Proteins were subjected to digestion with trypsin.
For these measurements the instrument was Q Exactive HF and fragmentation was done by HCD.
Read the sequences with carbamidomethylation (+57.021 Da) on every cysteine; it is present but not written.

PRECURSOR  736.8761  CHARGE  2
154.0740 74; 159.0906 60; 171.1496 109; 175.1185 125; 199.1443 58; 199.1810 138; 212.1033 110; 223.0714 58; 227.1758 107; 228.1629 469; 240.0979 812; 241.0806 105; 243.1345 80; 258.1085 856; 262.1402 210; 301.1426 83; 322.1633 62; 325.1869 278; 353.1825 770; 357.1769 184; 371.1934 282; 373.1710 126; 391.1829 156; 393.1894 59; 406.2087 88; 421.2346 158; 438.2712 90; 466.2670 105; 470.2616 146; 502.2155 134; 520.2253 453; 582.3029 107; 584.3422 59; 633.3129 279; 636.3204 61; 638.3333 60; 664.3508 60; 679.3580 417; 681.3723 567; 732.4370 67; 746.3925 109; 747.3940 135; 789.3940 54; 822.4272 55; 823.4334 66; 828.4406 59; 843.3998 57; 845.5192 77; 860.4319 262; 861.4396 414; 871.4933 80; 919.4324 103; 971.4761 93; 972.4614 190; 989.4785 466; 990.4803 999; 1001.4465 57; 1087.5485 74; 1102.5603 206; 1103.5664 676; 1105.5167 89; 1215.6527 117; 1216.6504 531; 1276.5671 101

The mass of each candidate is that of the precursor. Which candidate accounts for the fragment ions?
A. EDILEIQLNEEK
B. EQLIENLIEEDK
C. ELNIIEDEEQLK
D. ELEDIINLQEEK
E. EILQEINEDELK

EQLIENLIEEDK, candidate B. b and y ions that find a matching peak: 0 for A, 11 for B, 3 for C, 1 for D and 4 for E.

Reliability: very high
Fragment matches:
258.1085,b2+
240.0979,b2-H2O+
353.1825,b3-H2O+
989.4785,y8+
520.2253,y4+
371.1934,b3+
633.3129,y5+
860.4319,y7+
262.1402,y2+
1102.5603,y9+
972.4614,y8-NH3+
357.1769,int(IEN)
391.1829,y3+
470.2616,int(LIEN)
199.1810,int(LI-CO)
502.2155,y4-H2O+
373.1710,y3-H2O+
1215.6527,y10+
746.3925,y6+
227.1758,int(LI)
466.2670,b4-H2O+
241.0806,b2-NH3+
971.4761,y8-H2O+
243.1345,int(IE)